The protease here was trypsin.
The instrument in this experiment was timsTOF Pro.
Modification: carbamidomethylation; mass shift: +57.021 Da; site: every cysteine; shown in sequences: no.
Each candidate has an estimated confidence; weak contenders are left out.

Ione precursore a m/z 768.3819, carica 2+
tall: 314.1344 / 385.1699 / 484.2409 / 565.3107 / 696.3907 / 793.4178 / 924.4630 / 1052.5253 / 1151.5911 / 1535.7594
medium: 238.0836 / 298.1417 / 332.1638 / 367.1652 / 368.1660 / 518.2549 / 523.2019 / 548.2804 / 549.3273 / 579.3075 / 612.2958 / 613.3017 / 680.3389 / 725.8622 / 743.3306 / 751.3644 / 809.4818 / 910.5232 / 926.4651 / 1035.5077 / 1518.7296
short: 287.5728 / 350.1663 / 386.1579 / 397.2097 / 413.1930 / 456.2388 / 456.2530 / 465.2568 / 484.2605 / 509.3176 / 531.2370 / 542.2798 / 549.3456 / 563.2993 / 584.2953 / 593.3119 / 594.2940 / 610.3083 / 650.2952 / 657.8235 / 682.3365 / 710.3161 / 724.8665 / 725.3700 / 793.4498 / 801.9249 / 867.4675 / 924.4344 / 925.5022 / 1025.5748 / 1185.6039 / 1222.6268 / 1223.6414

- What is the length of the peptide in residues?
  The peptide is 13 residues long.

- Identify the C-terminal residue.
  Arginine, i.e. R.

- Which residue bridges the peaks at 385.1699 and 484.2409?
  The separation is 99.0710, consistent with valine (V) at residue mass 99.0684.

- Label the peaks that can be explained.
  y4 = 565.31 | y5 = 680.34 | y6 = 793.42 | y6²⁺ = 397.21 | y7 = 924.46 | y8 = 1052.53 | y9 = 1151.59 | y10 = 1222.63 | y12²⁺ = 724.87 | b3 = 314.13 | b4 = 385.17 | b5 = 484.24 | b6 = 612.30 | b7 = 743.33 | y4-NH3 = 548.28 | y8-NH3 = 1035.51 | y8-NH3²⁺ = 518.25 | b4-H2O = 367.17 | b6-H2O = 594.29 | p = 1535.76 | PEA internal = 298.14 | y12²⁺ isotope = 725.37

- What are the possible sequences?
  - SPEAVQMIDNIYR (confidence 0.99)

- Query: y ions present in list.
  y4, y5, y6, y7, y8, y9, y10 and y12.

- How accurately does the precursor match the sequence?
  Error +2.8 ppm vs. calculated m/z 768.3798.

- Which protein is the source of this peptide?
  Uncharacterized protein C3A12.08 (SPAC3A12.08, P87124), residues 52 to 64.

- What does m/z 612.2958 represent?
  That's b6 at m/z 612.2958, in other words the first 6 residues (SPEAVQ), charge 1+.